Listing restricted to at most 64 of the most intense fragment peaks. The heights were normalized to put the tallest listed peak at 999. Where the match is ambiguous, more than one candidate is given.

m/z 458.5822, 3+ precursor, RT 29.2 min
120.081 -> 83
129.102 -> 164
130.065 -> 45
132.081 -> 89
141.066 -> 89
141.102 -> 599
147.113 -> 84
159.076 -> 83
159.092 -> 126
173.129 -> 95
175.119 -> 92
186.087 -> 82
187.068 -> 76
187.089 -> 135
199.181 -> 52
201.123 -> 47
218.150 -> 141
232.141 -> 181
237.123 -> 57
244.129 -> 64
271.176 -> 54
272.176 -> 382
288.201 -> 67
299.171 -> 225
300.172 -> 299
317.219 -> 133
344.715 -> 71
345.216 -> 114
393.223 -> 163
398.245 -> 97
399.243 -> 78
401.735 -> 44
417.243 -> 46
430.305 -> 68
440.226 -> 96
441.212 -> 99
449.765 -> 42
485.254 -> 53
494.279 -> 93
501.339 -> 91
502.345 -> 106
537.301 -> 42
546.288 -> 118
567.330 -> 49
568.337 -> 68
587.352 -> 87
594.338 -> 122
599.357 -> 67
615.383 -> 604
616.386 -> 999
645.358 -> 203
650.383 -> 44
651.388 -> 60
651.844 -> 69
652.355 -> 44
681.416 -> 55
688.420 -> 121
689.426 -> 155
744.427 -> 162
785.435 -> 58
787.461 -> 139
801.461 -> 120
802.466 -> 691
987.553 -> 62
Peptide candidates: {"ADSIDKVVEEIR": "high"}
PTMs: none | Chemical formula: C58H100N16O22 | Calculated mass: 1372.7198 Da | Mass error: +3.6 ppm | Bond coverage: 9 of 11 | Source protein: Sulfate adenylyltransferase subunit 2 (Celly_1970, F0RD91) | Residues whose order the peaks leave open: S3-I4, D5-K6
Matched peaks: 159.08 [a2] | 175.12 [y1] | 271.18 [y2-NH3] | 288.20 [y2] | 417.24 [y3] | 494.28 [y8 2+] | 546.29 [y4] | 594.34 [y10 2+] | 645.36 [y5] | 651.84 [y11 2+] | 744.43 [y6] | 987.55 [y8]

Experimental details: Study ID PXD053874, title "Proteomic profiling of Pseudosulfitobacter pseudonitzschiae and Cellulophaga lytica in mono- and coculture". Organisms in this study: Cellulophaga lytica and Pseudosulfitobacter pseudonitzschiae. Conditions of this sample: material: cells from agar colonies; medium: RMAR agar (1.2% agar). Proteins were subjected to digestion with trypsin. MS2 spectra: HCD, acquired on Orbitrap Exploris 480.